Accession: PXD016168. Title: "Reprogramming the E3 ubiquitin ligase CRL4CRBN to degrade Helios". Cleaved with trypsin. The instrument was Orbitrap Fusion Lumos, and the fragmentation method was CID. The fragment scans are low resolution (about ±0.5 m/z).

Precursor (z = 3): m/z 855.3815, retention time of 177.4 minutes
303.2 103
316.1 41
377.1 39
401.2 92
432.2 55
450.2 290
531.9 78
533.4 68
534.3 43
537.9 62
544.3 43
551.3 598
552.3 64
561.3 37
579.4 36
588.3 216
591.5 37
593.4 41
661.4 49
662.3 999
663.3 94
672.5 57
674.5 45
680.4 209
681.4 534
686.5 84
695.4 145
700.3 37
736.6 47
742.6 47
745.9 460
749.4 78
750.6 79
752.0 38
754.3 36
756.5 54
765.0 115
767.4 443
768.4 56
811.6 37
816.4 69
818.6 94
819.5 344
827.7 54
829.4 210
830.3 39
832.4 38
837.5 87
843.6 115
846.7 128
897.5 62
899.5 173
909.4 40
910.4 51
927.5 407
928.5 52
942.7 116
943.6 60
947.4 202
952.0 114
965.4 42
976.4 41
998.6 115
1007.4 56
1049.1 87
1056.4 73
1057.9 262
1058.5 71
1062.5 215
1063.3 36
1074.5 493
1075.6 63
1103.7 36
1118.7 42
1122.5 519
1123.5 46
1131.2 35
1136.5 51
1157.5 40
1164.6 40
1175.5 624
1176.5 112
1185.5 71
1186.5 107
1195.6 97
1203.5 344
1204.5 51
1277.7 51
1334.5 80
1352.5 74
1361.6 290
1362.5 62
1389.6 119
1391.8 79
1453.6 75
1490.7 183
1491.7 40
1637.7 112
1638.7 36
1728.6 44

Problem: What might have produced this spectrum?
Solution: [TMT6plex]-SDTEPGMDLWEFC[Carbamidomethyl]SETFQR - 0.99

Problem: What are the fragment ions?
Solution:
- y2, 303.2
- y3, 450.2
- y4, 551.3
- y5, 680.4
- y6, 767.4
- y7, 927.5
- y8, 1074.5
- y8++, 537.9
- y9, 1203.5
- y10, 1389.6
- y10++, 695.4
- y11++, 752.0
- y15++, 952.0
- b4, 662.3
- b6, 816.4
- b7, 947.4
- b8, 1062.5
- b9, 1175.5
- b9++, 588.3
- b10, 1361.6
- b10++, 681.4
- b11, 1490.7
- b11++, 745.9
- b12, 1637.7
- b12++, 819.5
- b13++, 899.5
- b18++, 1195.6
- y6-H2O, 749.4
- y7-H2O, 909.4
- y7-NH3, 910.4
- y8-H2O, 1056.4
- y9-H2O, 1185.5
- y10-H2O++, 686.5
- b15-H2O++, 998.6
- b16-H2O++, 1049.1
- b17-H2O++, 1122.5
- b16++ or y17-H2O++, 1057.9
- b18-H2O++ or y9-NH3, 1186.5
- y4 isotope, 552.3
- b4 isotope, 663.3
- y6 isotope, 768.4
- y7 isotope, 928.5
- b8 isotope, 1063.3
- y8 isotope, 1075.6
- b9 isotope, 1176.5
- y9 isotope, 1204.5
- b10 isotope, 1362.5
- b11 isotope, 1491.7
- b12 isotope, 1638.7

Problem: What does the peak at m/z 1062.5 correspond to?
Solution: What appears at m/z 1062.5 is b8, namely the first 8 residues (SDTEPGMD), charge 1+.

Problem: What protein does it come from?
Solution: E3 ubiquitin-protein ligase RNF213 (RNF213, Q63HN8), residues 2148 to 2166.

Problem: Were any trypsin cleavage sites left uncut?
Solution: Zero missed sites.

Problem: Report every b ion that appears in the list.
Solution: b4, b6, b7, b8, b9, b10, b11, b12, b13 and b18.